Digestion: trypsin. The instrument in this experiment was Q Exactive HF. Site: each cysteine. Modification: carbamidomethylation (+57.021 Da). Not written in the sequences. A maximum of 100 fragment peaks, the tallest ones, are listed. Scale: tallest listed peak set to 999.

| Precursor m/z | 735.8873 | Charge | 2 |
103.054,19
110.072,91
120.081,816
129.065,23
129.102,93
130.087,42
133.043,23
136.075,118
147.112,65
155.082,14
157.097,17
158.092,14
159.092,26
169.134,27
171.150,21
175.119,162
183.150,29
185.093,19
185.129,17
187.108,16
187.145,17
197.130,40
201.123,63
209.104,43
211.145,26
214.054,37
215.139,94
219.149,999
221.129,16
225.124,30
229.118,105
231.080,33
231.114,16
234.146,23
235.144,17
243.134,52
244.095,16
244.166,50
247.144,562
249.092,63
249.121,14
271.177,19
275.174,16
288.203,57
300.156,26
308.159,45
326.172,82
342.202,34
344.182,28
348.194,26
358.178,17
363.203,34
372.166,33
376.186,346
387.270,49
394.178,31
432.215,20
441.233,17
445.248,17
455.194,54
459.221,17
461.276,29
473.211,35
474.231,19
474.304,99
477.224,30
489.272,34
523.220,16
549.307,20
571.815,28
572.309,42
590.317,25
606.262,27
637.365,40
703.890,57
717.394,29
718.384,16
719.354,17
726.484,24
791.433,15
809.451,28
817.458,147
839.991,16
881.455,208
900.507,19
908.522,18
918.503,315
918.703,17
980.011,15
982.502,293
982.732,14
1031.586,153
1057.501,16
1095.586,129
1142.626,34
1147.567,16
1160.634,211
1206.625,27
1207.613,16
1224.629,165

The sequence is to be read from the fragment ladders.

Precursor (2+) at m/z 735.8873: neutral mass 1469.760 Da.

y series | from C-terminus | start H2O + H+ (19.018):
y1 175.119: +156.101 = R
y2 288.203: +113.084 = L/I
y3 387.270: +99.067 = V
y4 474.304: +87.034 = S
y5 637.365: +163.061 = Y
y7 881.455: +244.090 = a gap consistent with M(+15.99) + P
y8 982.502: +101.047 = T
y9 1095.586: +113.084 = L/I
y10 1224.629: +129.043 = E
Step from the final y ion to the whole peptide (MH+): 246.14 = a gap consistent with F + V

b series, N-terminal end first, starting from the mass of a proton (1.007):
b2 247.144: +246.137 = a gap consistent with F + V
b3 376.186: +129.042 = E
b4 489.272: +113.086 = L/I
b5 590.317: +101.045 = T

These singly charged ions give only part of the sequence: [246.137 Da]ELT[244.090 Da]YSVLR. Read L as L or I.

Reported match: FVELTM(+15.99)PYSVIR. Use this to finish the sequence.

FV accounts for the 246.137 gap (calc. 246.137).
M(+15.99)P accounts for the 244.090 gap (calc. 244.088).
Peptide mass: 1469.759 Da (calculated).

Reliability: very strong
Fragment matches:
- 175.12: y1
- 288.20: y2
- 387.27: y3
- 474.30: y4
- 637.37: y5
- 881.46: y7
- 441.23: y7++
- 982.50: y8
- 1095.59: y9
- 1224.63: y10
- 247.14: b2
- 376.19: b3
- 489.27: b4
- 590.32: b5
- 158.09: y1-NH3
- 271.18: y2-NH3
- 717.39: y6-NH3
- 817.46: y7-CH4SO
- 918.50: y8-CH4SO
- 1031.59: y9-CH4SO
- 1160.63: y10-CH4SO
- 1206.63: y10-H2O
- 1207.61: y10-NH3
- 358.18: b3-H2O
- 572.31: b5-H2O
- 219.15: a2
- 348.19: a3
- 461.28: a4
- 703.89: p-CH4SO++
- 187.11: int. SV
- 187.15: int. LT-CO
- 197.13: int. LT-H2O
- 201.12: int. VE-CO
- 215.14: int. LT
- 225.12: int. EL-H2O
- 229.12: int. VE
- 231.08: int. TM(+15.99)-H2O
- 243.13: int. EL
- 249.09: int. TM(+15.99)
- 326.17: int. ELT-H2O
- 342.20: int. VEL
- 344.18: int. ELT
- 120.08: immonium F
- 136.08: immonium Y